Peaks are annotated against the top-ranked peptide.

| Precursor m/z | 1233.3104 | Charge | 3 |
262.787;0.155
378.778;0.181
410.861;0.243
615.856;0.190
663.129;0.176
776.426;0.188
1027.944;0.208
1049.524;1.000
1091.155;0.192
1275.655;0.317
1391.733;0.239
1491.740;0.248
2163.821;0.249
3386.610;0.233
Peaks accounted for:
776.426: y7
1049.524: y10 +ASD
1491.740: y14
Candidate: DIKVGDLANTIFGTEIEVKYTDLIASDISTNVSR
Confidence: 60%
Other contenders: something else (40%)
Neutral mass: 3696.909 Da

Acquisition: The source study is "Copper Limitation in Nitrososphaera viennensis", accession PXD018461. Sample species: Nitrososphaera viennensis EN76. Sample details: strain: EN76; material: cells; treatment: copper limitation (TETA chelator); time: 13 days; extract: TRIzol protein extract. The peptides come from proteins digested with trypsin. What were the spectra measured on? Q Exactive Plus. Fragments with a clear isotope pattern were recalculated as singly charged ions.